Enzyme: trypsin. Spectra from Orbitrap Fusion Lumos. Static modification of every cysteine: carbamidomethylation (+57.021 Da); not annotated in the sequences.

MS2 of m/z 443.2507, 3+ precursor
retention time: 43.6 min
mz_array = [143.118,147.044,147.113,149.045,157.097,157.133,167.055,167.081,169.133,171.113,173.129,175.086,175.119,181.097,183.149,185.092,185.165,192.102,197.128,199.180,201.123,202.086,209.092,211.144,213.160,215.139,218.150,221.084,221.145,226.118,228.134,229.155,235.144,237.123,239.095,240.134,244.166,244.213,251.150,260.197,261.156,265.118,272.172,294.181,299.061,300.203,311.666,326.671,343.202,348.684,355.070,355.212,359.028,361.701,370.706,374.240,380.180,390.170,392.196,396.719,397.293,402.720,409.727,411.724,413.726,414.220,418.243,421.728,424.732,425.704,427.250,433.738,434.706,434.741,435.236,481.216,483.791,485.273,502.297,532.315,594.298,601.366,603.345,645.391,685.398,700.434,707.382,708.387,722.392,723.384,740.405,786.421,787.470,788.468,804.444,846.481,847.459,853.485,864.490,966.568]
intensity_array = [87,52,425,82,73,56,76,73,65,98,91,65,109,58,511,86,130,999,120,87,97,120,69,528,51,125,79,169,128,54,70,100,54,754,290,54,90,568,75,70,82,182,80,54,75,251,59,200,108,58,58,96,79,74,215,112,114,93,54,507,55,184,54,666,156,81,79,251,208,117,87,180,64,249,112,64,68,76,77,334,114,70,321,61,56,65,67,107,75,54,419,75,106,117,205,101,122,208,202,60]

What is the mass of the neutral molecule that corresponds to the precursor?
It comes to 1326.730 Da, via (m/z − 1.00728) × 3.

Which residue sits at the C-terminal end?
Lysine, symbol K.

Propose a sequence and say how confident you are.
YTPLIHTQNIK
Probability correct: 0.99

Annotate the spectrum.
147.113 -> y1, 237.123 -> a2, 260.197 -> y2, 265.118 -> b2, 355.212 -> y9+++, 361.701 -> y6-H2O++, 370.706 -> y6++, 374.240 -> y3, 413.726 -> b7++, 418.243 -> y7-H2O++, 427.250 -> y7++, 481.216 -> internal HTQN, 483.791 -> y8++, 485.273 -> y4-NH3, 502.297 -> y4, 532.315 -> y9++, 603.345 -> y5, 707.382 -> b6-H2O, 722.392 -> y6-H2O, 723.384 -> y6-NH3, 740.405 -> y6, 853.485 -> y7, 966.568 -> y8